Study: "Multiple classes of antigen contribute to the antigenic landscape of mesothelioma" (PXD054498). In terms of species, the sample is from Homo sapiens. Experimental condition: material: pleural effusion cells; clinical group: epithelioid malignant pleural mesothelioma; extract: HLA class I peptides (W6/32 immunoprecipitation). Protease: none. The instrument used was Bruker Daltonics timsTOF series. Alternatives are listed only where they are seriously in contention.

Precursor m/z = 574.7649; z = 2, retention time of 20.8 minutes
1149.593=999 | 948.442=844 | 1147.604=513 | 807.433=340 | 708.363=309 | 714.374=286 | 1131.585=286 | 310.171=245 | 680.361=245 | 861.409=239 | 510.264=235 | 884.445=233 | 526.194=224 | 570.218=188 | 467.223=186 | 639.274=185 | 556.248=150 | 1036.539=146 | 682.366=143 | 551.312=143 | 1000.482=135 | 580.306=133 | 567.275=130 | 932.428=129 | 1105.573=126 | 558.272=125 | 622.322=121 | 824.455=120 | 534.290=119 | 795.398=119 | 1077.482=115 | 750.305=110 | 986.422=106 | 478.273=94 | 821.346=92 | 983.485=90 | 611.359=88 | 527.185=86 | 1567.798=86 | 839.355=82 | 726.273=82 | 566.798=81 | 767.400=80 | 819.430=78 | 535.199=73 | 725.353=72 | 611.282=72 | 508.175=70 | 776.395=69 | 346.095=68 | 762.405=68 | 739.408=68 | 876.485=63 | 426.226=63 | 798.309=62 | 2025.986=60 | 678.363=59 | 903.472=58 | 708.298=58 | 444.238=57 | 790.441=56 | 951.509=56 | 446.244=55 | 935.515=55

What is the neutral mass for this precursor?
1147.515 Da, i.e. (m/z − 1.00728) × 2.

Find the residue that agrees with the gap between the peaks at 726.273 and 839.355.
Gap of 113.082 observed, consistent with residue mass 113.084 for leucine or isoleucine (L/I).

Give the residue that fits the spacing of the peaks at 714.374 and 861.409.
The residue matching the gap of 147.035 is methionine (M) with oxidation, residue mass 147.035.

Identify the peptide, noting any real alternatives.
AESM[Oxidation]YQIKY (99%)

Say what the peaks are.
y(2): 310.171
internal SM[Oxidation]YQ: 526.194
y(4)-NH3: 534.290
y(4): 551.312
y(5): 714.374
b(6): 726.273
b(7)-H2O: 821.346
b(7): 839.355
y(6): 861.409
y(7)-CH4SO: 884.445
y(7): 948.442
y(8): 1077.482

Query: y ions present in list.
y2, y4, y5, y6, y7 and y8.